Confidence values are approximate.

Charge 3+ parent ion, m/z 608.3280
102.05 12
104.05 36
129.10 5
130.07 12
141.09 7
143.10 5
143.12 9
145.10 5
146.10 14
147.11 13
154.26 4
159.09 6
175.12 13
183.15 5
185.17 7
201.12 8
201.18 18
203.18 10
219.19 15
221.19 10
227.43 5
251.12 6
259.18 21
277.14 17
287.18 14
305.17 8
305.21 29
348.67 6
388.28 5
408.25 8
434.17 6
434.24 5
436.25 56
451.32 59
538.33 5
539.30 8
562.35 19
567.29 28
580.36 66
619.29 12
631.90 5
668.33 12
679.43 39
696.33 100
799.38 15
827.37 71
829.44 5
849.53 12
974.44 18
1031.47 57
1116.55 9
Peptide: [iTRAQ8plex]-MMEMFGLVEK[iTRAQ8plex]
Confidence: confident
Modified residues: an iTRAQ 8-plex tag on the N-terminus and an iTRAQ 8-plex tag on K10; Molecular formula: C67[13C]14H135N17[15N]2O21S3; Monoisotopic mass: 1821.9652 Da; Explained intensity: 65%; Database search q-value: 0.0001; Precursor neutral mass: 1821.962 Da; Order not fixed by the main ion series: none
Labelled peaks: 102.05: Imm-E; 104.05: Imm-M; 408.25: a1+; 436.25: b1+; 451.32: y1+; 539.30: a2+; 562.35: y2-H2O+; 567.29: b2+; 580.36: y2+; 668.33: a3+; 679.43: y3+; 696.33: b3+; 799.38: a4+; 827.37: b4+; 849.53: y5+; 974.44: b5+; 1031.47: b6+

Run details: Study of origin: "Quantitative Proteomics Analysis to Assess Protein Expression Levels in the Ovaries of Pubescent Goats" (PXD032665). Sample organism: Capra hircus. The sample: strain: Anhui white goat; material: ovary; itraq mix: prepubertal and pubertal ovaries. Proteolytic enzyme: trypsin. Source instrument: Q Exactive HF.